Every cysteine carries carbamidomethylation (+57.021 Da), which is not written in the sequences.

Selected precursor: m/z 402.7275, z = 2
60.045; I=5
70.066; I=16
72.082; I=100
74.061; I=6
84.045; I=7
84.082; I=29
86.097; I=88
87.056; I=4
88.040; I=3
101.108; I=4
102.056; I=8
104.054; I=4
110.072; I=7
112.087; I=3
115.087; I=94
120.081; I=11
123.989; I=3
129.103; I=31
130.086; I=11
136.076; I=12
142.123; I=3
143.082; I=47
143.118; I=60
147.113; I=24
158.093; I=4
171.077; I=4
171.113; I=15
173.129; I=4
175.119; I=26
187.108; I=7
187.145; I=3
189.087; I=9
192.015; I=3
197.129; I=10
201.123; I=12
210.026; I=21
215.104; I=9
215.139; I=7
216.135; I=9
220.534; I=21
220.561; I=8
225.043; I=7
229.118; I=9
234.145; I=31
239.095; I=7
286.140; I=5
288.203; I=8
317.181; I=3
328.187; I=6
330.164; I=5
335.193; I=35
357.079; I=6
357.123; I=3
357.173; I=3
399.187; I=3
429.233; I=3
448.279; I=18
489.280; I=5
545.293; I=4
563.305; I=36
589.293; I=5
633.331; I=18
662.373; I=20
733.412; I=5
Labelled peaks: 147.113 y1 | 234.145 y2 | 335.193 y3 | 448.279 y4 | 563.305 y5 | 662.373 y6 | 733.412 y7 | 143.082 b2 | 129.103 y1-H2O | 130.086 y1-NH3 | 216.135 y2-H2O | 317.181 y3-H2O | 545.293 y5-H2O | 115.087 a2 | 143.118 int AV-CO | 171.077 int TS-H2O | 171.113 int AV | 187.108 int VD-CO | 187.145 int IT-CO | 189.087 int TS | 197.129 int IT-H2O | 201.123 int DI-CO | 215.104 int VD | 215.139 int IT | 229.118 int DI | 286.140 int AVD | 328.187 int VDI | 330.164 int DIT | 429.233 int VDIT | 60.045 immonium S | 72.082 immonium V | 74.061 immonium T | 84.082 immonium K-NH3 | 86.097 immonium L/I | 88.040 immonium D | 101.108 immonium K
Proposed peptide: AAVDITSK
Confidence: confident
Alternative assignments: none
Modifications: none
Molecular formula: C34H61N9O13
Theoretical neutral mass: 803.4389 Da
Mass error: +1.9 ppm
Cleavages seen: 7 of 7
Source protein: Dihydrolipoamide acetyltransferase component of pyruvate dehydrogenase complex (PF3D7_0303700, O97227)
Species: Plasmodium falciparum
Measured neutral mass: 803.440 Da

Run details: The origin of the sample is Plasmodium falciparum 3D7. The sample: treatment: Myc-Trap immunoprecipitation; extract: anti-Myc immunoprecipitate eluate. Digestion was done with trypsin. MS2 spectra: HCD, acquired on Q Exactive HF.